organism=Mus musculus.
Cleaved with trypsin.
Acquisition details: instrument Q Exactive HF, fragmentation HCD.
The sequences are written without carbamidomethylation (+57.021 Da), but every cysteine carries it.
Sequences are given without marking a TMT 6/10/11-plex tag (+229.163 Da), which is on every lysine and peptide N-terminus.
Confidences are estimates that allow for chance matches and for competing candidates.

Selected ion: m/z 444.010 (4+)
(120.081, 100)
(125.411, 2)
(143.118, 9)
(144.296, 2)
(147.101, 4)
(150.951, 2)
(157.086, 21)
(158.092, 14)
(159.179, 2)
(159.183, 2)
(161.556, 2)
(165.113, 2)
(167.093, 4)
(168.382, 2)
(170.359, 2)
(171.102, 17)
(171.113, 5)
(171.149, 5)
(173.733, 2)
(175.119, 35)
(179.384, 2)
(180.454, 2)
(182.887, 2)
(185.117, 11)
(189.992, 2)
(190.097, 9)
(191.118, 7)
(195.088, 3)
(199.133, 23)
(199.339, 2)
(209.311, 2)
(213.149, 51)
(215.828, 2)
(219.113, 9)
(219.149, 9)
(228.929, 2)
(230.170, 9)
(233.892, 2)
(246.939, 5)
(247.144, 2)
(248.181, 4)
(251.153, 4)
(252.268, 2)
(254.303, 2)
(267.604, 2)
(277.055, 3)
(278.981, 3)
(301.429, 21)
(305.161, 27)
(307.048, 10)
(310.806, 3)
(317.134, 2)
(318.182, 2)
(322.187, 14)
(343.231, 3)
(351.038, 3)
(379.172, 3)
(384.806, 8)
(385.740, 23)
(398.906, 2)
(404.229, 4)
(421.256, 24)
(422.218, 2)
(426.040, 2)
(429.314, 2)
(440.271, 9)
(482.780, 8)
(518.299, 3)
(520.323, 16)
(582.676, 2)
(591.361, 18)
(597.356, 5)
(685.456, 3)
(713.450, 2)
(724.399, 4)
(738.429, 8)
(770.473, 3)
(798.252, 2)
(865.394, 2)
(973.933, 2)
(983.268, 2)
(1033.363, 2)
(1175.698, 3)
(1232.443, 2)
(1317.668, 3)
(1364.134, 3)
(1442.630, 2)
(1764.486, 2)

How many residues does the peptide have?
Peptide length = 14 residues.

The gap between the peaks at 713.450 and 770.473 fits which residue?
A difference of 57.023 is observed; it matches glycine (G), residue mass 57.021.

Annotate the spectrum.
175.119 is y(1) +R | 322.187 is y(2) +F | 421.256 is y(3) +V | 520.323 is y(4) +V | 591.361 is y(5) +A | 738.429 is y(6) +F | 251.153 is b(2)^2 +RD | 713.450 is b(4) +LV | 770.473 is b(5) +G | 385.740 is b(5)^2 | 482.780 is b(7)^2 +HG | 518.299 is b(8)^2 +A | 158.092 is y(1)-NH3 | 305.161 is y(2)-NH3 | 404.229 is y(3)-NH3 | 597.356 is b(3)-NH3 | 685.456 is a(4) | 143.118 is internal AV-CO | 167.093 is internal GH-CO | 171.113 is internal AV | 191.118 is internal AF-CO | 195.088 is internal GH | 219.113 is internal AF | 219.149 is internal VF-CO | 247.144 is internal VF | 318.182 is internal FAV | 120.081 is imm F | 230.170 is tag ion

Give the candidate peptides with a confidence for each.
RDLVGHGAFAVVFR, 0.99

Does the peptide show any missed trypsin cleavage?
Uncut after R1; total 1.

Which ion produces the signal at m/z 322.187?
m/z 322.187 is y(2): the last 2 residues (FR), charge 1+.